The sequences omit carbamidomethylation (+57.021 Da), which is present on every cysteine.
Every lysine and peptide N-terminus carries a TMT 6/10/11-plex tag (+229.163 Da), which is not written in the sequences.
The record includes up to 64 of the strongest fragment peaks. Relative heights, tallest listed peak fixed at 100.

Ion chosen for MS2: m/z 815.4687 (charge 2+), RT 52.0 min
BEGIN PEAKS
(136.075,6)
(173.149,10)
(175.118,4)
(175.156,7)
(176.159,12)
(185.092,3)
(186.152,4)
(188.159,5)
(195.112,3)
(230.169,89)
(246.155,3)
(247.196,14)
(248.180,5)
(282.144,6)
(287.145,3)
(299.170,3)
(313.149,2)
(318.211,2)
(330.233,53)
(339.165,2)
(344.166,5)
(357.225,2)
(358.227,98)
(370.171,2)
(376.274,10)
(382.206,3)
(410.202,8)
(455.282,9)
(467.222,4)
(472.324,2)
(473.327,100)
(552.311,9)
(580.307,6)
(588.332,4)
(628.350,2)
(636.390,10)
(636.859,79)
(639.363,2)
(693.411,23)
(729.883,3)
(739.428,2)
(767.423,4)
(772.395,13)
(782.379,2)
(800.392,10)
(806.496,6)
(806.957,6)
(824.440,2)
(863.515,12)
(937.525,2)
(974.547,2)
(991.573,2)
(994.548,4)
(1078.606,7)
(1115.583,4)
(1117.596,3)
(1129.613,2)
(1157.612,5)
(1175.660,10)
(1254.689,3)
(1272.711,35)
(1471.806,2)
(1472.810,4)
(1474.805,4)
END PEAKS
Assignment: QPPSQGLGYPK
Match confidence: 0.99
Elemental formula: C69[13C]8H122N16[15N]2O20 | Monoisotopic mass: 1628.9292 Da | Precursor mass error: -3.9 ppm | Bond coverage: 10 of 10 | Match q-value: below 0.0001 | Taxon: Mus musculus
Peaks accounted for: 376.274 y1 +K; 473.327 y2 +P; 636.390 y3 +Y; 693.411 y4 +G; 806.496 y5 +L; 863.515 y6 +G; 991.573 y7 +Q; 1078.606 y8 +S; 1175.660 y9 +P; 588.332 y9^2; 1272.711 y10 +P; 636.859 y10^2; 358.227 b1 +Q; 455.282 b2 +P; 639.363 b4 +PS; 767.423 b5 +Q; 824.440 b6 +G; 937.525 b7 +L; 994.548 b8 +G; 1157.612 b9 +Y; 974.547 y7-NH3; 628.350 y10-NH3^2; 330.233 a1; 739.428 a5; 1129.613 a9; 806.957 precursor-NH3^2; 185.092 internal-PS; 195.112 internal-PP; 282.144 internal-PPS; 299.170 internal-QGL; 313.149 internal-PSQ; 370.171 internal-PSQG; 410.202 internal-PPSQ; 467.222 internal-PPSQG; 580.307 internal-PPSQGL; 136.075 Y immonium; 230.169 cleaved tag

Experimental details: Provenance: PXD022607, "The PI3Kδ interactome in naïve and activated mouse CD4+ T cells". Sample origin: Mus musculus. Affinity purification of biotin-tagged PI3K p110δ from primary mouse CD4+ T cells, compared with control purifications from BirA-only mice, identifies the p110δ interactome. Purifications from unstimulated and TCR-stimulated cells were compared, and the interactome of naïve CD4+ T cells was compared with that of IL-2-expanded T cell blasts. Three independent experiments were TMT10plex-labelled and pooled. Proteolysis: trypsin. The measurements used Q Exactive Plus as the mass spectrometer and HCD for fragmentation.